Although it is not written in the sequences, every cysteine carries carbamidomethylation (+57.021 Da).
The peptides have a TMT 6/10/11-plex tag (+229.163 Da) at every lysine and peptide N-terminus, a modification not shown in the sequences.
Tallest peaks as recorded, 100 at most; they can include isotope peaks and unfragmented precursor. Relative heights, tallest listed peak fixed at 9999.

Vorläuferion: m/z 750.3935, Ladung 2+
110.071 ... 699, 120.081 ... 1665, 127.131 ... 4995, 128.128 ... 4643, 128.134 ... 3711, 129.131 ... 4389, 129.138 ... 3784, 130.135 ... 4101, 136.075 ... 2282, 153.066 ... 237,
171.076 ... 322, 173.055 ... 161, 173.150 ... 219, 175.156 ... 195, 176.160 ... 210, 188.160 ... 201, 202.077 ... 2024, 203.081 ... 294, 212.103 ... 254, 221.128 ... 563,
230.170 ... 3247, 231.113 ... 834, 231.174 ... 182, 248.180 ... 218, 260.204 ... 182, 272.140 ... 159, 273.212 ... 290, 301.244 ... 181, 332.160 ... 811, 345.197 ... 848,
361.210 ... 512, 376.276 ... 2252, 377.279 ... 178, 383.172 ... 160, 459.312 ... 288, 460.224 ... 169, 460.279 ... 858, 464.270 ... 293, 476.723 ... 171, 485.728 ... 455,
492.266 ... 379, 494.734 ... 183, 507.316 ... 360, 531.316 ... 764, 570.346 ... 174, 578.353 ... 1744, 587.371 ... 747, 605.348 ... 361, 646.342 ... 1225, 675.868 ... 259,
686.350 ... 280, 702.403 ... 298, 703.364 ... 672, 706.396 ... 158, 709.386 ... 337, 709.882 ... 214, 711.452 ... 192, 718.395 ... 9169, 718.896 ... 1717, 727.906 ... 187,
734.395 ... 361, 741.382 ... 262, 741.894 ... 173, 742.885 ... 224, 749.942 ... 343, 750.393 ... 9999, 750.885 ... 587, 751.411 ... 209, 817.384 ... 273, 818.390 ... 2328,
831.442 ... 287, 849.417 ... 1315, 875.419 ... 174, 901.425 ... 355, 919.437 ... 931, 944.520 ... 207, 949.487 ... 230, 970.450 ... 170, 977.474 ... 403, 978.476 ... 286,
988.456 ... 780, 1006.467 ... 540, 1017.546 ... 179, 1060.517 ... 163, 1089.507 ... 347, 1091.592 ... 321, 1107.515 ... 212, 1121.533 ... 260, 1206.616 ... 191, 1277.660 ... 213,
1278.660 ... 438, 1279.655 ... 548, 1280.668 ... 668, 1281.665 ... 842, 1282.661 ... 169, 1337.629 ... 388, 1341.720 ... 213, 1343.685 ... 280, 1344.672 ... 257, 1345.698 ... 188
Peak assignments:
y1: 376.28
b1: 345.20
b2: 492.27
b3: 605.35
b4: 734.40
b5: 849.42
b6: 977.47
y2-CH4SO: 459.31
y3-CH4SO: 587.37
y4-CH4SO: 702.40
y5-CH4SO: 831.44
y6-CH4SO: 944.52
y7-CH4SO: 1091.59
b7-CH4SO: 1060.52
a2: 464.27
a4: 706.40
a6: 949.49
parent-CH4SO++: 718.40
parent-H2O++: 741.38
parent++: 750.39
imm(F): 120.08
intact tag: 230.17
reporter ion: 127.13
reporter ion: 128.13
reporter ion: 128.13
reporter ion: 129.13
reporter ion: 129.14
reporter ion: 130.14
intact tag isotope: 231.17
y1 isotope: 377.28
parent-CH4SO++ isotope: 718.90
b6 isotope: 978.48
Candidate: DFLEDQM[Oxidation]K
Estimated probability: 99%
Mods: oxidation on M7
Chemical formula: C60[13C]8H108N12[15N]2O21S
Monoisotopic mass: 1498.7743 Da
Precursor mass error: -1.3 ppm
Bonds covered: 7 of 7
Neutral mass: 1498.772 Da
Residues the ladder does not order: none

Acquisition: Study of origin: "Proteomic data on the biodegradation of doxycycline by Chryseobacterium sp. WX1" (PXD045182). Taxon: Chryseobacterium sp. P567. Cells lysed in 8 M urea/1% SDS with sonication, BCA quantified, reduced, alkylated, digested; peptides TMT-labelled, pooled, fractionated by high-pH C18 UPLC; fractions analysed on Orbitrap Exploris 480. The sample: strain: WX1; material: cells; time: 24 h; medium: doxycycline degradation medium. The protease here was trypsin. The instrument in this experiment was Orbitrap Exploris 480; ions were fragmented by HCD.